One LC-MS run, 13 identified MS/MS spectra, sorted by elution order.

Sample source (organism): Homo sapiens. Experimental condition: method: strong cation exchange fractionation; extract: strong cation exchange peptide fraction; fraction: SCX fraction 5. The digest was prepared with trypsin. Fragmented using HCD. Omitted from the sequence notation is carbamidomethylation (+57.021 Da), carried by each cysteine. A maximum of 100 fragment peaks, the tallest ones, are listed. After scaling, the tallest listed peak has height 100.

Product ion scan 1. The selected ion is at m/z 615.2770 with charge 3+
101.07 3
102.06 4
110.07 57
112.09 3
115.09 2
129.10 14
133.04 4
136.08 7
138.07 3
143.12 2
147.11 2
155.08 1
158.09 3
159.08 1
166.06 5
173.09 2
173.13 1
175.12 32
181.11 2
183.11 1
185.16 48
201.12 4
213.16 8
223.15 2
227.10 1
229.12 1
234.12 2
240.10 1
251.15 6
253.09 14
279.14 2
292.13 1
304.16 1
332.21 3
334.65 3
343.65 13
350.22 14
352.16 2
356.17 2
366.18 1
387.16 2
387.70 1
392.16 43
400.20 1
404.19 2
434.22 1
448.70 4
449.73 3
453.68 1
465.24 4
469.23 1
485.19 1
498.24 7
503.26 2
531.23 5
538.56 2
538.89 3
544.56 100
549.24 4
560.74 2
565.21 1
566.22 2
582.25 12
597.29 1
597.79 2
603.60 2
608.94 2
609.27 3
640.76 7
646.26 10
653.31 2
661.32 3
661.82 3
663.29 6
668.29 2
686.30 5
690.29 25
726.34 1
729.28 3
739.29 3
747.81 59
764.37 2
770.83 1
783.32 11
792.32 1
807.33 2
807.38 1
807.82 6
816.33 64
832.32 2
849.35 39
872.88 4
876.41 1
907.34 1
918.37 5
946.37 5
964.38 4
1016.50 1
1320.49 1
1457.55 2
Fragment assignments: 175.12 -> y1, 404.19 -> y3, 503.26 -> y4, 663.29 -> y5, 792.32 -> y6, 849.35 -> y7, 964.38 -> y8, 560.74 -> y9++, 640.76 -> y10++, 690.29 -> y11++, 747.81 -> y12++, 816.33 -> y13++, 544.56 -> y13+++, 872.88 -> y14++, 582.25 -> y14+++, 213.16 -> b2, 350.22 -> b3, 465.24 -> b4, 498.24 -> b8++, 158.09 -> y1-NH3, 387.16 -> y3-NH3, 646.26 -> y5-NH3, 832.32 -> y7-NH3, 946.37 -> y8-H2O, 739.29 -> y12-NH3++, 807.33 -> y13-H2O++, 807.82 -> y13-NH3++, 332.21 -> b3-H2O, 185.16 -> a2, 609.27 -> prec-H2O+++, 223.15 -> internal IH-CO, 251.15 -> internal IH, 253.09 -> internal HD, 352.16 -> internal HDV, 366.18 -> internal IHD, 531.23 -> internal DVCR, 102.06 -> Imm-E, 110.07 -> Imm-H, 112.09 -> Imm-R-NH3, 133.04 -> Imm-C(cam)
Peptide: VIHDVCRN(deam)GECVNDR
How sure: near certain
Calculated mass: 1842.8101 Da
Backbone bonds with an ion: 13 of 14
Measured neutral mass: 1842.809 Da

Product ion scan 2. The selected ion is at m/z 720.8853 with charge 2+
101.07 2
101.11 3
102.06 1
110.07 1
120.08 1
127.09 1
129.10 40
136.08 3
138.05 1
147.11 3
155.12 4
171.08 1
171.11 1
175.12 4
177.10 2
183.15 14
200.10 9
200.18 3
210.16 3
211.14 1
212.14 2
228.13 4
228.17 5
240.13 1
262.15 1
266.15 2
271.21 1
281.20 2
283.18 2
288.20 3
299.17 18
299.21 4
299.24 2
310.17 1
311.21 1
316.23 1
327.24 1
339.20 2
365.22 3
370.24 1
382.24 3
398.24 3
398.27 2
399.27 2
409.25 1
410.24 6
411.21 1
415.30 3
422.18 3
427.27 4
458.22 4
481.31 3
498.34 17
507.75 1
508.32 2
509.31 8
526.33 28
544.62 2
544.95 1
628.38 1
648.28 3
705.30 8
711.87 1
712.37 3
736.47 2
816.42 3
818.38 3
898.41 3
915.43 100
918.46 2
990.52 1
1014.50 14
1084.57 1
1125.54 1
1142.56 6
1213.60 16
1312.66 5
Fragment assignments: 175.12 -> y1, 262.15 -> y2, 422.18 -> y3, 648.28 -> y5, 705.30 -> y6, 818.38 -> y7, 915.43 -> y8, 458.22 -> y8++, 1014.50 -> y9, 507.75 -> y9++, 1142.56 -> y10, 1213.60 -> y11, 1312.66 -> y12, 228.17 -> b2, 299.21 -> b3, 427.27 -> b4, 526.33 -> b5, 736.47 -> b7, 898.41 -> y8-NH3, 1125.54 -> y10-NH3, 210.16 -> b2-H2O, 211.14 -> b2-NH3, 281.20 -> b3-H2O, 409.25 -> b4-H2O, 410.24 -> b4-NH3, 508.32 -> b5-H2O, 509.31 -> b5-NH3, 101.11 -> a1, 200.18 -> a2, 271.21 -> a3, 399.27 -> a4, 498.34 -> a5, 711.87 -> prec-H2O++, 712.37 -> prec-NH3++, 171.11 -> internal VA, 200.10 -> internal AQ, 228.13 -> internal QV, 299.17 -> internal VAQ, 365.22 -> internal PLGP, 398.24 -> internal VAQV, 101.07 -> Imm-Q, 102.06 -> Imm-E
Peptide: KVAQVPLGPECSR
How sure: near certain
Calculated mass: 1439.7555 Da
Backbone bonds with an ion: 11 of 12
Measured neutral mass: 1439.756 Da

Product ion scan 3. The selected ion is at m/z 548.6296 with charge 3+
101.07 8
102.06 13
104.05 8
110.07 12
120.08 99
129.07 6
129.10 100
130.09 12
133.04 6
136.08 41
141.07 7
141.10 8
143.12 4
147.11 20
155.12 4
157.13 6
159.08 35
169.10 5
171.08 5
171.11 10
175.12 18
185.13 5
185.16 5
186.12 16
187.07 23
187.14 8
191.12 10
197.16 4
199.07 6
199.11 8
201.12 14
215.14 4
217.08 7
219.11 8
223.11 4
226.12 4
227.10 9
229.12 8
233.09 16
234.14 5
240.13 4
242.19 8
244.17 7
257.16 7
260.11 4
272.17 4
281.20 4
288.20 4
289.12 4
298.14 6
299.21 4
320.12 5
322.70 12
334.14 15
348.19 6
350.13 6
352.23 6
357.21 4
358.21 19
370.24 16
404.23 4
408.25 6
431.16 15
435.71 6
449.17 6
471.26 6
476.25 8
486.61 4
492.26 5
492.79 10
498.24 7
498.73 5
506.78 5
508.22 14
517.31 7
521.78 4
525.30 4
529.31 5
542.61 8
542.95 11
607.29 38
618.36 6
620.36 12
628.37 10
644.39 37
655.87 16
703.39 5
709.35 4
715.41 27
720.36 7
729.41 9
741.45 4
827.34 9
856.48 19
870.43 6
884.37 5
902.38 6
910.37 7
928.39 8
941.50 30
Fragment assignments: 147.11 -> y1, 618.36 -> y6, 715.41 -> y7, 358.21 -> y7++, 941.50 -> y9, 471.26 -> y9++, 620.36 -> y12++, 655.87 -> y13++, 729.41 -> y14++, 486.61 -> y14+++, 187.07 -> b2, 334.14 -> b3, 129.10 -> y1-H2O, 130.09 -> y1-NH3, 201.12 -> y2-NH3, 159.08 -> a2, 257.16 -> internal AGK, 299.21 -> internal GKL, 370.24 -> internal AGKL, 404.23 -> internal FAGK, 102.06 -> Imm-E, 120.08 -> Imm-F
Peptide: DAFAGKLPEPSKNAAK
How sure: very likely
Calculated mass: 1642.8679 Da
Backbone bonds with an ion: 7 of 15
Measured neutral mass: 1642.867 Da

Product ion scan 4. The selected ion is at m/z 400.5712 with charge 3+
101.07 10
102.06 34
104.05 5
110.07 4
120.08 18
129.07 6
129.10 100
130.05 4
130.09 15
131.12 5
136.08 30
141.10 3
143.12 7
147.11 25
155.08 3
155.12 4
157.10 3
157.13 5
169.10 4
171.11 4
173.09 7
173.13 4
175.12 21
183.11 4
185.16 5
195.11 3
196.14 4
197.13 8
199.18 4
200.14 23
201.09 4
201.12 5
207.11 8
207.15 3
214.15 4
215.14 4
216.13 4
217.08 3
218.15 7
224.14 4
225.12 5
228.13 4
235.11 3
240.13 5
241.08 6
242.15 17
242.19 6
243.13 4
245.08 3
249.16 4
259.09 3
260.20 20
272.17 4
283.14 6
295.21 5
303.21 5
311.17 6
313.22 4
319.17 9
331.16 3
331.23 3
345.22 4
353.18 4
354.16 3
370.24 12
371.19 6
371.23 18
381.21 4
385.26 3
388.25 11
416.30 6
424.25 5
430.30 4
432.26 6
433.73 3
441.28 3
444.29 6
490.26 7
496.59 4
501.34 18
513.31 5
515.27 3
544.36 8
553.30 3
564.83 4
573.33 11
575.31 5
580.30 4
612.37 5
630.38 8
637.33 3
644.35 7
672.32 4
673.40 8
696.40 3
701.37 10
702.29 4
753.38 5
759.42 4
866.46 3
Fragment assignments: 147.11 -> y1, 260.20 -> y2, 388.25 -> y3, 501.34 -> y4, 630.38 -> y5, 759.42 -> y6, 564.83 -> y9++, 200.14 -> b2, 313.22 -> b3, 441.28 -> b4, 129.10 -> y1-H2O, 130.09 -> y1-NH3, 242.19 -> y2-H2O, 370.24 -> y3-H2O, 371.23 -> y3-NH3, 612.37 -> y5-H2O, 183.11 -> b2-NH3, 295.21 -> b3-H2O, 424.25 -> b4-NH3, 553.30 -> b5-NH3, 353.18 -> internal LQE-H2O, 371.19 -> internal LQE, 101.07 -> Imm-Q, 102.06 -> Imm-E
Peptide: AKLQEEIQLK
How sure: near certain
Calculated mass: 1198.6921 Da
Backbone bonds with an ion: 9 of 9
Measured neutral mass: 1198.692 Da

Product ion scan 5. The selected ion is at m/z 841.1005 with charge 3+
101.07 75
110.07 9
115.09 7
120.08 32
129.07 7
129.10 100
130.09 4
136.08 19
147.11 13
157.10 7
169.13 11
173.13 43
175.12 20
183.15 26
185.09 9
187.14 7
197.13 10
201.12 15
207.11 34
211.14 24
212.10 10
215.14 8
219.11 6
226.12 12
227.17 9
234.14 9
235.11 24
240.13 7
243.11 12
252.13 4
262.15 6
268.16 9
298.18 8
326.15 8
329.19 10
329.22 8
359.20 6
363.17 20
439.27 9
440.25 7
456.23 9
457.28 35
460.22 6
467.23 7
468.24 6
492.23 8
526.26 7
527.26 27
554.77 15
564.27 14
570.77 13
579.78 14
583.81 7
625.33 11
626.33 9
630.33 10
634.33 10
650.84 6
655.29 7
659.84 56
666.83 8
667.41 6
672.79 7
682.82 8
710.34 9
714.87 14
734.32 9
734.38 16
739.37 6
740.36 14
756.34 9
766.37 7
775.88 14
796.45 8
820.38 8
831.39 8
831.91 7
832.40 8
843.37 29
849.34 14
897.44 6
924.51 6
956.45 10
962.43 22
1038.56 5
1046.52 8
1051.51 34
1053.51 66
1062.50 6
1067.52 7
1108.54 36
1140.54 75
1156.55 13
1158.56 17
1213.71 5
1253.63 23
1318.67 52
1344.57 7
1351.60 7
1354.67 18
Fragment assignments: 147.11 -> y1, 234.14 -> y2, 492.23 -> y4, 655.29 -> y5, 756.34 -> y6, 843.37 -> y7, 956.45 -> y8, 1053.51 -> y9, 527.26 -> y9++, 1140.54 -> y10, 570.77 -> y10++, 1253.63 -> y11, 1354.67 -> y12, 201.12 -> b2, 329.22 -> b3, 457.28 -> b4, 667.41 -> b6, 796.45 -> b7, 924.51 -> b8, 1038.56 -> b9, 583.81 -> b10++, 634.33 -> b11++, 129.10 -> y1-H2O, 130.09 -> y1-NH3, 439.27 -> b4-H2O, 440.25 -> b4-NH3, 625.33 -> b11-H2O++, 173.13 -> a2, 298.18 -> internal ISP, 468.24 -> internal QPLE, 710.34 -> internal PLEQNQ, 101.07 -> Imm-Q, 136.08 -> Imm-Y
Peptide: SLKQPLEQNQTISPLSTYEESK selected as M+1
How sure: very likely
Calculated mass: 2519.2755 Da
Backbone bonds with an ion: 18 of 21
Measured neutral mass: 2520.280 Da (M+1 peak)

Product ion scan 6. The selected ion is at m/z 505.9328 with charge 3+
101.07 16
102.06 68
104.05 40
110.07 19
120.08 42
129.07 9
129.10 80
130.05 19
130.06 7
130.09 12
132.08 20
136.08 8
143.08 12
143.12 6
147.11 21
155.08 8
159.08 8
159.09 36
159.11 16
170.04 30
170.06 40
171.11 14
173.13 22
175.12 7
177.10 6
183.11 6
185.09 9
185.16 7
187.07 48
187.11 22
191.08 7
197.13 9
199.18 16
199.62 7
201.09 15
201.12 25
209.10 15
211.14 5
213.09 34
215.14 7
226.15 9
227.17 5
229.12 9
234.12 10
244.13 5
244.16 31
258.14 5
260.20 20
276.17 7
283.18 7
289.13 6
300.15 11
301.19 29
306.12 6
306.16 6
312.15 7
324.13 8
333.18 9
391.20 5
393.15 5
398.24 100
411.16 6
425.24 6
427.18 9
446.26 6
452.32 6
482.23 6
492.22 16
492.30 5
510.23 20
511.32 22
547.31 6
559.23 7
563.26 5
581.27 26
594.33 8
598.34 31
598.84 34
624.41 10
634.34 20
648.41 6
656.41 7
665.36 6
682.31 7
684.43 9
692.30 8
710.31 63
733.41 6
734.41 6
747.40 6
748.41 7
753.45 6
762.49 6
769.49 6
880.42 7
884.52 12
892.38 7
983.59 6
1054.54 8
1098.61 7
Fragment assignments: 147.11 -> y1, 244.16 -> y2, 301.19 -> y3, 398.24 -> y4, 199.62 -> y4++, 511.32 -> y5, 624.41 -> y6, 753.45 -> y7, 1054.54 -> y10, 665.36 -> y12++, 892.38 -> b7, 129.10 -> y1-H2O, 130.09 -> y1-NH3, 226.15 -> y2-H2O, 283.18 -> y3-H2O, 306.16 -> a2, 391.20 -> internal FKN(deam), 102.06 -> Imm-E, 120.08 -> Imm-F, 159.09 -> Imm-W
Peptide: WFKN(deam)GEEIIPGPK
How sure: near certain
Calculated mass: 1514.7769 Da
Backbone bonds with an ion: 9 of 12
Measured neutral mass: 1514.777 Da
Probably co-isolated: EVVKPLLVSTLGEK, 3+, precursor 504.64. Ions: 229.12 -> b2, 333.18 -> y3, 446.26 -> y4, 547.31 -> y5, 634.34 -> y6, 733.41 -> y7

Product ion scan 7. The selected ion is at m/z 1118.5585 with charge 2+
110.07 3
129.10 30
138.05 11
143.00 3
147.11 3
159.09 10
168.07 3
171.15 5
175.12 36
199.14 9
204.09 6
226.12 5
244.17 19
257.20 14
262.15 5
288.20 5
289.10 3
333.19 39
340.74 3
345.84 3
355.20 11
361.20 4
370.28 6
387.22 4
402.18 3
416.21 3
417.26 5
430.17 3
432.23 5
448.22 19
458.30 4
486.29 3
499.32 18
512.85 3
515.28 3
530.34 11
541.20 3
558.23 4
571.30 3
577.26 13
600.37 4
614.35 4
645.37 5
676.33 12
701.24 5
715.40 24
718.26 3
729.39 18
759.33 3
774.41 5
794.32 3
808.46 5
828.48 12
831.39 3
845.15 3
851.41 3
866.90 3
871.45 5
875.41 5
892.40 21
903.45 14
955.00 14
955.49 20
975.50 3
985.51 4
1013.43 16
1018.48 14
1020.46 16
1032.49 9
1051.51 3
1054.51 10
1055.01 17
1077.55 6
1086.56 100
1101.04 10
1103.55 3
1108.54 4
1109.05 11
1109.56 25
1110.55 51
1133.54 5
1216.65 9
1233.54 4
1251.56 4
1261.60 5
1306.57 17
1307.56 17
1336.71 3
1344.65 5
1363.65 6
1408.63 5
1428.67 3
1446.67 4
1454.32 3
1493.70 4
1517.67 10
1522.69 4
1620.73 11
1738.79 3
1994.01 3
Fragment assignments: 175.12 -> y1, 262.15 -> y2, 333.19 -> y3, 448.22 -> y4, 577.26 -> y5, 676.33 -> y6, 892.40 -> y8, 1020.46 -> y9, 1133.54 -> y10, 1261.60 -> y11, 1408.63 -> y12, 1054.51 -> y18++, 257.20 -> b2, 370.28 -> b3, 499.32 -> b4, 600.37 -> b5, 715.40 -> b6, 828.48 -> b7, 975.50 -> b8, 1216.65 -> b10, 1086.56 -> b9-NH3, 1109.56 -> prec-H2O++, 1055.01 -> y18++ isotope
Peptide: KKLETDLM(ox)QLQSEVEDASR
How sure: near certain
Calculated mass: 2235.1053 Da
Backbone bonds with an ion: 17 of 18
Measured neutral mass: 2235.102 Da

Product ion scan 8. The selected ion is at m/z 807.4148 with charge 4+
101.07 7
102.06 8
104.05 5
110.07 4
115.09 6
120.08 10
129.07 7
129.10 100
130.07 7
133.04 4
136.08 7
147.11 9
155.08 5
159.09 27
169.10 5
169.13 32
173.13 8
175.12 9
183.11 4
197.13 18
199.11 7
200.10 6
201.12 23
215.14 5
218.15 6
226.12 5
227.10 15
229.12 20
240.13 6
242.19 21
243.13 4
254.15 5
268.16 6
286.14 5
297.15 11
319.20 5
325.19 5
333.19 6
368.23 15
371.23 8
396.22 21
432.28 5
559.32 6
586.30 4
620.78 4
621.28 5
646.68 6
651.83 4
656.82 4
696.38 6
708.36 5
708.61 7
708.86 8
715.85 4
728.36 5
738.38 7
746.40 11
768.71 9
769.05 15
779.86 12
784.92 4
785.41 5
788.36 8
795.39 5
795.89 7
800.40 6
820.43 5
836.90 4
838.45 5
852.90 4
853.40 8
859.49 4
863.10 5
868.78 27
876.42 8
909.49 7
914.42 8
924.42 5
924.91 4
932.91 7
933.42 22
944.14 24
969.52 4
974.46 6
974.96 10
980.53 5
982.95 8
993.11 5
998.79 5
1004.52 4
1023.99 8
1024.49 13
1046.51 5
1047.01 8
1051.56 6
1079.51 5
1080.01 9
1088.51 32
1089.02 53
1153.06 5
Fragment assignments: 175.12 -> y1, 559.32 -> y5, 696.38 -> y6, 838.45 -> y8, 909.49 -> y9, 980.53 -> y10, 1051.56 -> y11, 784.92 -> y15++, 820.43 -> y16++, 868.78 -> y24+++, 944.14 -> y26+++, 129.07 -> b2, 200.10 -> b3, 297.15 -> b4, 396.22 -> b5, 656.82 -> b13-H2O++, 101.07 -> a2, 368.23 -> a5, 102.06 -> Imm-E, 110.07 -> Imm-H, 120.08 -> Imm-F, 785.41 -> y15++ isotope
Peptide: AGAPVPEPPKEEQQQALEQFAAAAAHSTPVR selected as M+1
How sure: very likely
Calculated mass: 3224.6214 Da
Backbone bonds with an ion: 14 of 30
Measured neutral mass: 3225.630 Da (M+1 peak)

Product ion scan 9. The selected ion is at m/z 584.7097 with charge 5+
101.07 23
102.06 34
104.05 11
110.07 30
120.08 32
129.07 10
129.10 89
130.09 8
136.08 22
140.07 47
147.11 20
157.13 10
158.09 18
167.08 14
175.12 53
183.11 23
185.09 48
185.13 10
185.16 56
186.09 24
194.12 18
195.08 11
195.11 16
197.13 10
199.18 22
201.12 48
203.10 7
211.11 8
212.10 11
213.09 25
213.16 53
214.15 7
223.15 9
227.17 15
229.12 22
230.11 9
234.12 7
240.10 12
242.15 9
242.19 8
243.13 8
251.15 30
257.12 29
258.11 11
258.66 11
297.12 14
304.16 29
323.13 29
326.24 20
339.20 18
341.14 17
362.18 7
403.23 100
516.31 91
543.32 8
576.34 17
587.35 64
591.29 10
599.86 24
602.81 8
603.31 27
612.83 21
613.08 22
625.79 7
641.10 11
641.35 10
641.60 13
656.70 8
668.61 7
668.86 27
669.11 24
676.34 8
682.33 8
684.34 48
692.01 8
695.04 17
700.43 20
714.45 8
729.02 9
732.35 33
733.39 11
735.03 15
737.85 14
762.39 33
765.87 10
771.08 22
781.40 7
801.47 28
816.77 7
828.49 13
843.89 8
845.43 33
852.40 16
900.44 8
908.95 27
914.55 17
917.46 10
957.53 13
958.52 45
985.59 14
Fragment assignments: 175.12 -> y1, 304.16 -> y2, 403.23 -> y3, 516.31 -> y4, 258.66 -> y4++, 587.35 -> y5, 700.43 -> y6, 828.49 -> y7, 957.53 -> y8, 543.32 -> y9++, 599.86 -> y10++, 656.70 -> y17+++, 695.04 -> y18+++, 733.39 -> y19+++, 771.08 -> y20+++, 816.77 -> y21+++, 158.09 -> y1-NH3, 213.09 -> b2-H2O, 341.14 -> b3-H2O, 591.29 -> b5-H2O, 852.40 -> b15-H2O++, 908.95 -> b16-H2O++, 102.06 -> a1, 203.10 -> a2, 101.07 -> Imm-Q, 110.07 -> Imm-H
Peptide: ETQLHLDDALRGQEDLKEQLAIVER
How sure: near certain
Calculated mass: 2918.5098 Da
Backbone bonds with an ion: 15 of 24
Measured neutral mass: 2918.512 Da

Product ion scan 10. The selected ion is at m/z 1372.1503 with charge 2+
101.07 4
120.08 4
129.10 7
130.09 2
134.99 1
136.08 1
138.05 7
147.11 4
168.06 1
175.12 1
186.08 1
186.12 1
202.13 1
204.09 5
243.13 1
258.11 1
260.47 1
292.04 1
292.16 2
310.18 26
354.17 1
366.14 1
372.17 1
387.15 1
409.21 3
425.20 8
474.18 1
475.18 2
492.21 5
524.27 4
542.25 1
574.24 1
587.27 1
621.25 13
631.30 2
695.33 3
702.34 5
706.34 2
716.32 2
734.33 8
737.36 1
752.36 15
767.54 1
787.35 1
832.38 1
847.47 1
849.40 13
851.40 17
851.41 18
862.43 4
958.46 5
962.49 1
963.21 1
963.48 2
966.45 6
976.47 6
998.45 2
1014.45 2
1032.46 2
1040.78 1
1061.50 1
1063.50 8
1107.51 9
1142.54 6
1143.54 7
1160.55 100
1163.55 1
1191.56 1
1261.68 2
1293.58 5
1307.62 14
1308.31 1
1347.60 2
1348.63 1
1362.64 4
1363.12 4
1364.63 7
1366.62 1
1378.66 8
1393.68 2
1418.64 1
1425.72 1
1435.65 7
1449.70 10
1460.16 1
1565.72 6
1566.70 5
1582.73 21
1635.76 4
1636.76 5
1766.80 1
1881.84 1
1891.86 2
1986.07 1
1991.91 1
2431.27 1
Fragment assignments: 147.11 -> y1, 310.18 -> y2, 425.20 -> y3, 524.27 -> y4, 695.33 -> y6, 752.36 -> y7, 966.45 -> y9, 1063.50 -> y10, 1160.55 -> y11, 1307.62 -> y12, 1378.66 -> y13, 1449.70 -> y14, 1766.80 -> y16, 492.21 -> b4, 621.25 -> b5, 734.33 -> b6, 862.43 -> b7, 976.47 -> b8, 1107.51 -> b9, 1293.58 -> b10, 1364.63 -> b11, 1435.65 -> b12, 1582.73 -> b13, 1891.86 -> b16, 129.10 -> y1-H2O, 130.09 -> y1-NH3, 292.16 -> y2-H2O, 1142.54 -> y11-H2O, 1143.54 -> y11-NH3, 1991.91 -> y18-NH3, 475.18 -> b4-NH3, 716.32 -> b6-H2O, 958.46 -> b8-H2O, 1347.60 -> b11-NH3, 1418.64 -> b12-NH3, 1565.72 -> b13-NH3, 706.34 -> a6, 1362.64 -> prec-H2O++, 1363.12 -> prec-NH3++, 243.13 -> internal EI, 258.11 -> internal QE, 354.17 -> internal EEI-H2O, 372.17 -> internal EEI, 387.15 -> internal QEE, 409.21 -> internal PPDV, 474.18 -> internal SQEE, 101.07 -> Imm-Q, 120.08 -> Imm-F, 136.08 -> Imm-Y
Peptide: FSQEEIKNMWAAFPPDVGGNVDYK selected as M+1
How sure: very likely
Calculated mass: 2741.2796 Da
Backbone bonds with an ion: 19 of 23
Measured neutral mass: 2742.286 Da (M+1 peak)

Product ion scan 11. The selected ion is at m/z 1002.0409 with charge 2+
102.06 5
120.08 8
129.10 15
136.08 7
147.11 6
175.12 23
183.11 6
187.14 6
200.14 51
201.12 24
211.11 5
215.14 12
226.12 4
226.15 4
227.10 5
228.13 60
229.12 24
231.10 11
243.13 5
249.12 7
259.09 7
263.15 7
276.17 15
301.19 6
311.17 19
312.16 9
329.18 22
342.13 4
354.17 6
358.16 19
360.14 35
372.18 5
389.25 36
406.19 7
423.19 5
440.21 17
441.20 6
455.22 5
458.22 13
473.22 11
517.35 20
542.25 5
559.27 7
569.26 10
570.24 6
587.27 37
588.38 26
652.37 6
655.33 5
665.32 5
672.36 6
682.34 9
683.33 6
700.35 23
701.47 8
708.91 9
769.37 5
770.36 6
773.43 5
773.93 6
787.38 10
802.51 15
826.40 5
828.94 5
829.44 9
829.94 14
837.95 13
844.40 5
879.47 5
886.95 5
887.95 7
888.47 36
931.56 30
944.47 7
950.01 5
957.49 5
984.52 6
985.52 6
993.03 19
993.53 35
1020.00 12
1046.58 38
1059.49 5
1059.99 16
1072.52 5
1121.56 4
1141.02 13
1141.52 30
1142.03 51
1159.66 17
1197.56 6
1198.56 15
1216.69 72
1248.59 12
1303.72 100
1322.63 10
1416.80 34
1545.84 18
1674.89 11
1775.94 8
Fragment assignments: 175.12 -> y1, 276.17 -> y2, 389.25 -> y3, 517.35 -> y4, 588.38 -> y5, 701.47 -> y6, 802.51 -> y7, 931.56 -> y8, 1046.58 -> y9, 1159.66 -> y10, 1216.69 -> y11, 1303.72 -> y12, 652.37 -> y12++, 1416.80 -> y13, 708.91 -> y13++, 1545.84 -> y14, 773.43 -> y14++, 1674.89 -> y15, 837.95 -> y15++, 1775.94 -> y16, 888.47 -> y16++, 228.13 -> b2, 329.18 -> b3, 458.22 -> b4, 587.27 -> b5, 700.35 -> b6, 787.38 -> b7, 844.40 -> b8, 957.49 -> b9, 1072.52 -> b10, 828.94 -> y15-H2O++, 829.44 -> y15-NH3++, 879.47 -> y16-H2O++, 211.11 -> b2-NH3, 311.17 -> b3-H2O, 312.16 -> b3-NH3, 440.21 -> b4-H2O, 441.20 -> b4-NH3, 569.26 -> b5-H2O, 570.24 -> b5-NH3, 682.34 -> b6-H2O, 683.33 -> b6-NH3, 769.37 -> b7-H2O, 770.36 -> b7-NH3, 826.40 -> b8-H2O, 200.14 -> a2, 301.19 -> a3, 559.27 -> a5, 672.36 -> a6, 993.03 -> prec-H2O++, 993.53 -> prec-NH3++, 183.11 -> internal LS-H2O, 187.14 -> internal LT-CO, 201.12 -> internal LS, 215.14 -> internal LT, 229.12 -> internal LD, 231.10 -> internal TE, 243.13 -> internal EL, 259.09 -> internal EE, 342.13 -> internal TEE-H2O, 354.17 -> internal EEL-H2O, 358.16 -> internal LDE, 360.14 -> internal TEE, 372.18 -> internal EEL, 473.22 -> internal LTEE, 102.06 -> Imm-E, 773.93 -> y14++ isotope, 829.94 -> y15-NH3++ isotope
Peptide: NLTEELSGLDETIAKLTR
How sure: near certain
Calculated mass: 2002.0582 Da
Backbone bonds with an ion: 16 of 17
Measured neutral mass: 2002.067 Da

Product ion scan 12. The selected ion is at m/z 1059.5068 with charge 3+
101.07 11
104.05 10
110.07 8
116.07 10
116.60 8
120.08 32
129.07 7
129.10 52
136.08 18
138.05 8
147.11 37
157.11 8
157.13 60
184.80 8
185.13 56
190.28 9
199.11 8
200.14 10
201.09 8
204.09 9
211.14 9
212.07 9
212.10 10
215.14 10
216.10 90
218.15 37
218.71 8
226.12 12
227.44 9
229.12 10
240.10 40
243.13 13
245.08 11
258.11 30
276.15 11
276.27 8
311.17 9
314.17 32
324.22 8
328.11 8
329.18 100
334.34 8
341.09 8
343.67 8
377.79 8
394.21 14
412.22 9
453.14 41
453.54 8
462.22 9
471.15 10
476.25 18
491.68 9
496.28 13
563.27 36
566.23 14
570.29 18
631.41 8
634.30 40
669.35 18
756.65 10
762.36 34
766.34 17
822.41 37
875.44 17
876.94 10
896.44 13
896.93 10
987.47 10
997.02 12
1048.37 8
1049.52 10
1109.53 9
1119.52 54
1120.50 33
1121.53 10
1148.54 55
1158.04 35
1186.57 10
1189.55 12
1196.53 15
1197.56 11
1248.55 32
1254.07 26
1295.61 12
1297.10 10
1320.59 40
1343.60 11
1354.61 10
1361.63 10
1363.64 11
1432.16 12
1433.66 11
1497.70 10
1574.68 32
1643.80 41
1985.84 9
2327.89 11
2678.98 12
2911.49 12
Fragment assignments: 147.11 -> y1, 218.15 -> y2, 462.22 -> y4, 563.27 -> y5, 634.30 -> y6, 762.36 -> y7, 875.44 -> y8, 1119.52 -> y10, 1248.55 -> y11, 1361.63 -> y12, 1189.55 -> y20++, 1254.07 -> y21++, 185.13 -> b2, 314.17 -> b3, 570.29 -> b5, 669.35 -> b6, 129.10 -> y1-H2O, 200.14 -> y2-H2O, 987.47 -> y9-NH3, 1197.56 -> b10-NH3, 157.13 -> a2, 101.07 -> Imm-Q, 104.05 -> Imm-M
Peptide: ALEQQVEEMRTQLEELEDELQATEDAK selected as M+1
How sure: very likely
Calculated mass: 3174.4874 Da
Backbone bonds with an ion: 15 of 26
Measured neutral mass: 3175.499 Da (M+1 peak)

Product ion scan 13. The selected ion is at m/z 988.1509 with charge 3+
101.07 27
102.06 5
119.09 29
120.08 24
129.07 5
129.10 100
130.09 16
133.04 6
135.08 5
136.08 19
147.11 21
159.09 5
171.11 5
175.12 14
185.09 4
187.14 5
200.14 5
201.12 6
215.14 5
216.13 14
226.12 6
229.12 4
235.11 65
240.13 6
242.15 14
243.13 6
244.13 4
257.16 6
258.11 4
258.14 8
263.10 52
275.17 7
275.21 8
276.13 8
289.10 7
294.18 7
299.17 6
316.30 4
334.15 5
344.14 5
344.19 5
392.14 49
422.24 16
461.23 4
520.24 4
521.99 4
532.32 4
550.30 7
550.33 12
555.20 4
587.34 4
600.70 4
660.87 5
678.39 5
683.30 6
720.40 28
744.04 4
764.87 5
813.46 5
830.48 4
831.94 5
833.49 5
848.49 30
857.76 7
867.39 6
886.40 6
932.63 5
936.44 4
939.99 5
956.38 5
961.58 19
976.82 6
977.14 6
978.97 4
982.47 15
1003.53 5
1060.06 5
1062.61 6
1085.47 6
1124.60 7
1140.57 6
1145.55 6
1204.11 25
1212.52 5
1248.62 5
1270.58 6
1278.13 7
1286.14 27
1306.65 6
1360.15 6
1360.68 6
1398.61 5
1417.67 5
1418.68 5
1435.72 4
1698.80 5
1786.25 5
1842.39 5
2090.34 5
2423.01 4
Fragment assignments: 147.11 -> y1, 275.21 -> y2, 550.33 -> y4, 678.39 -> y5, 848.49 -> y7, 961.58 -> y8, 831.94 -> y14++, 1003.53 -> y17++, 1060.06 -> y18++, 1204.11 -> y20++, 263.10 -> b2, 392.14 -> b3, 555.20 -> b4, 956.38 -> b7, 129.10 -> y1-H2O, 130.09 -> y1-NH3, 532.32 -> y4-H2O, 587.34 -> y10-NH3++, 235.11 -> a2, 299.17 -> internal GLQ, 344.14 -> internal VED, 344.19 -> internal QSK, 101.07 -> Imm-Q, 102.06 -> Imm-E, 120.08 -> Imm-F, 133.04 -> Imm-C(cam), 136.08 -> Imm-Y
Peptide: DFEYCQLQSKVEDEQTLGLQFQKK selected as M+1
How sure: very likely
Calculated mass: 2960.4226 Da
Backbone bonds with an ion: 12 of 23
Measured neutral mass: 2961.431 Da (M+1 peak)